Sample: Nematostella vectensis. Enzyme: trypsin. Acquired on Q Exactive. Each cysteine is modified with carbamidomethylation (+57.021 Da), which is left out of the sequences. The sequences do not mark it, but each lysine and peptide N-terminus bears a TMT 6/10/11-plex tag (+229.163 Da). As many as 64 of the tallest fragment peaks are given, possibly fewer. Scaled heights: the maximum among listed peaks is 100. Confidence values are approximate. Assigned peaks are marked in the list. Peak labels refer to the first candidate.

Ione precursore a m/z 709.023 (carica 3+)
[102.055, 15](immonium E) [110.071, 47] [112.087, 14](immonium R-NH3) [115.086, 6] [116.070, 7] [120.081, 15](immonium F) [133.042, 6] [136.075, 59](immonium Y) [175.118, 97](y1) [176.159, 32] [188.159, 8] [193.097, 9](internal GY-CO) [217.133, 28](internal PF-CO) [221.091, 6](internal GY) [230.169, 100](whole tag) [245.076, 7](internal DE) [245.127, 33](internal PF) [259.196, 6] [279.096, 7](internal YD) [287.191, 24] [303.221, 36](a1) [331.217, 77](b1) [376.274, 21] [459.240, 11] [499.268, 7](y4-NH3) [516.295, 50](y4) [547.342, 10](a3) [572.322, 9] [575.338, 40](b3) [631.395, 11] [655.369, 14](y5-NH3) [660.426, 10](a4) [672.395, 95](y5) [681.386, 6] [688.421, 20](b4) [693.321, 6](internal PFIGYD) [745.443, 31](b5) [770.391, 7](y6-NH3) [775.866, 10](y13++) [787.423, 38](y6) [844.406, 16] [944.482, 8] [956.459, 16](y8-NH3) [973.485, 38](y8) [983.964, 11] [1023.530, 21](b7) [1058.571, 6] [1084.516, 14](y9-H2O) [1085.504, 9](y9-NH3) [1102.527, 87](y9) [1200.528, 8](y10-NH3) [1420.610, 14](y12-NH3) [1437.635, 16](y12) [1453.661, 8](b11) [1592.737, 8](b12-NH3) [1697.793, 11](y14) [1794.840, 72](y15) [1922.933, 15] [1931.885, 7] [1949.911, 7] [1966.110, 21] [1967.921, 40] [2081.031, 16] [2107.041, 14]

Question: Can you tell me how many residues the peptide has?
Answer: Number of residues: 16.

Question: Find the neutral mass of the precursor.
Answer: 2124.047 Da, i.e. (m/z − 1.00728) × 3.

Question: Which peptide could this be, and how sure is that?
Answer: TPFIGYDEGEDRPMLR (prob. 0.99)

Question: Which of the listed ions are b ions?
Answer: b1, b3, b4, b5, b7 and b11.

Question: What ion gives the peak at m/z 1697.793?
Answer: At m/z 1697.793: y14, corresponding to the last 14 residues (FIGYDEGEDRPMLR), charge 1+.